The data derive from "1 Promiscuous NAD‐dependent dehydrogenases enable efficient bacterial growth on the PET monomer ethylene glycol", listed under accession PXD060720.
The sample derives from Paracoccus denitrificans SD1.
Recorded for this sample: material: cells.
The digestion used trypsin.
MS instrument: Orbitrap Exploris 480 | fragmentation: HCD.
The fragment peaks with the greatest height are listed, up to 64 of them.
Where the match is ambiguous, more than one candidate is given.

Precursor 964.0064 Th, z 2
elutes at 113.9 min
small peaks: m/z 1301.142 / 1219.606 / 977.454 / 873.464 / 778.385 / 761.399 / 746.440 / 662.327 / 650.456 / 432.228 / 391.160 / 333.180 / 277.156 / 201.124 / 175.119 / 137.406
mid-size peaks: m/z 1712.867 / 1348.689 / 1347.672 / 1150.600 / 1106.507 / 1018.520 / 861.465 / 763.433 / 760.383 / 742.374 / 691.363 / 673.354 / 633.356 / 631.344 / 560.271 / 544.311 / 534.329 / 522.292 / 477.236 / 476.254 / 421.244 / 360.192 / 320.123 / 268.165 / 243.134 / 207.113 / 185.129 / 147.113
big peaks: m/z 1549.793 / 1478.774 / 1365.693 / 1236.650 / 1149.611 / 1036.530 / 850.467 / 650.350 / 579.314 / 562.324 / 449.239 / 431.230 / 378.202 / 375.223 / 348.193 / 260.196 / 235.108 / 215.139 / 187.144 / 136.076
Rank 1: TIYALESLADSLAGFDLK
Match confidence: 99%
Competing matches: nothing close
Modifications: none; Formula: C88H139N19O29; Theoretical neutral mass: 1925.9986 Da; Precursor mass error: -0.2 ppm; Matched intensity: 90%; Bond coverage: 15 of 17; Source protein: Periplasmic binding protein (Pden_1362, A1B1R9); Measured neutral mass: 1925.998 Da; Order not fixed by the main ion series: T1-I2, A9-D10
Assigned peaks:
| m/z | ion |
|---|---|
| 136.076 | immonium Y |
| 147.113 | y1 |
| 185.129 | internal AL |
| 187.144 | a2 |
| 201.124 | internal SL |
| 207.113 | internal YA-CO |
| 215.139 | b2 |
| 235.108 | internal YA |
| 243.134 | internal LE |
| 260.196 | y2 |
| 277.156 | internal IY |
| 320.123 | internal GFD |
| 348.193 | internal IYA |
| 360.192 | b3-H2O |
| 375.223 | y3 |
| 378.202 | b3 |
| 391.160 | internal AGFD |
| 421.244 | a4 |
| 431.230 | b4-H2O |
| 449.239 | b4 |
| 477.236 | internal YALE |
| 522.292 | y4 |
| 534.329 | a5 |
| 544.311 | b5-H2O |
| 562.324 | b5 |
| 579.314 | y5 |
| 650.350 | y6 |
| 673.354 | b6-H2O |
| 691.363 | b6 |
| 760.383 | b7-H2O |
| 763.433 | y7 |
| 850.467 | y8 |
| 873.464 | b8-H2O |
| 1018.520 | y10-H2O |
| 1036.530 | y10 |
| 1149.611 | y11 |
| 1219.606 | y12-NH3 |
| 1236.650 | y12 |
| 1347.672 | y13-H2O |
| 1348.689 | b13 |
| 1365.693 | y13 |
| 1478.774 | y14 |
| 1549.793 | y15 |
| 1712.867 | y16 |